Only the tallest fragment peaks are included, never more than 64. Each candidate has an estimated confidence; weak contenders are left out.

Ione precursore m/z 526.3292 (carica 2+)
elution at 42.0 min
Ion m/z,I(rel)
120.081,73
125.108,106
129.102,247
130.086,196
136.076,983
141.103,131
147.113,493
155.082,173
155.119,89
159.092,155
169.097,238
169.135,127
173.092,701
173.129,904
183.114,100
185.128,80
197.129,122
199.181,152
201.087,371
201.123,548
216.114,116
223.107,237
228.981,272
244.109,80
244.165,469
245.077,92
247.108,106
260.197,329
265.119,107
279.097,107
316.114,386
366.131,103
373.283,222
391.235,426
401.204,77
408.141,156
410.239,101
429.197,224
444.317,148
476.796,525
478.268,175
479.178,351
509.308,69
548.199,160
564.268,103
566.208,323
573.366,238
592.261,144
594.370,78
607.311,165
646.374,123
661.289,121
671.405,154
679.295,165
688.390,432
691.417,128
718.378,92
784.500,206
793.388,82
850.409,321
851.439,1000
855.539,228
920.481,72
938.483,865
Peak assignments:
- 147.113: y1
- 244.165: y2
- 671.405: y6
- 784.500: y7
- 855.539: y8
- 476.796: y9^2+
- 197.129: b2
- 509.308: b5
- 129.102: y1-18
- 130.086: y1-17
- 691.417: b7-18
- 169.135: a2
Peptide candidates:
- VPAIQVTVPK (prob. 0.99)
Formula: C49H86N12O13
Precursor neutral mass: 1050.644 Da
Probable co-eluting peptide: AEGWESPFK (2+, m/z 525.75): b2 201.087, y3 391.235, y4 478.268, y5 607.311, y6 793.388, y7 850.409

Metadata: Recorded for this sample: organism: Metallosphaera javensis and Candidatus Micrarchaeota ARM-1; material: whole cells; treatment: co-culture with symbiont ARM-1. The protease here was trypsin. Mass spectrometer: Orbitrap Exploris 480. Fragmentation method: HCD.